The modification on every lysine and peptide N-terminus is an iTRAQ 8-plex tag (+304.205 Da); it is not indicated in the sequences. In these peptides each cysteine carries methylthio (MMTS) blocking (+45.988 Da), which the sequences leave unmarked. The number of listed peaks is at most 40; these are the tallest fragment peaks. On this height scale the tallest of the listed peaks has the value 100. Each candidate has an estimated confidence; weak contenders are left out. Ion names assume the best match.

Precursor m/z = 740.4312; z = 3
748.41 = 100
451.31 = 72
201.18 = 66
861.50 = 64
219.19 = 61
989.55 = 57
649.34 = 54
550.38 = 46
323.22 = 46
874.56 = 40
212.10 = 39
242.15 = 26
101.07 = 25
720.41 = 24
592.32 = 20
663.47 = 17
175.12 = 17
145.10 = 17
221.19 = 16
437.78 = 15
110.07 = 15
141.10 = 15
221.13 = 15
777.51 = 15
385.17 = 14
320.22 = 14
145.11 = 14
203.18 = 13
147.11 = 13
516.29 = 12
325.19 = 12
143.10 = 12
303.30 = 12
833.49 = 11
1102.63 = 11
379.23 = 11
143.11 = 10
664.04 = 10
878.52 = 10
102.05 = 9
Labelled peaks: 451.31 y1 +K, 550.38 y2 +V, 663.47 y3 +L, 777.51 y4 +N, 874.56 y5 +P, 437.78 y5++, 592.32 b3 +GTE, 649.34 b4 +G, 748.41 b5 +V, 861.50 b6 +I, 989.55 b7 +Q, 1102.63 b8 +I, 720.41 a5, 833.49 a6, 212.10 int NP, 242.15 int IQ, 101.07 immonium Q, 102.05 immonium E
Best candidate: GTEGVIQIENPNLVK
Estimated confidence: high
Alternative assignments: none
Modified residues: only the fixed ones; Formula: C84[13C]14H167N25[15N]2O30; Calculated mass: 2218.2783 Da; Error: -2.9 ppm; Explained intensity: 60%; Backbone bonds with an ion: 11 of 14; Neutral mass: 2218.272 Da; Residues the ladder does not order: G1-E3, E9-N10

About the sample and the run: Sample species: Triticum aestivum. Sample conditions: strain: near-isogenic line pair qDSI.4B.1-8; material: flag leaf; time: 7 days after anthesis; fraction: 8. Protease: trypsin. Tandem mass spectra were obtained on Q Exactive HF.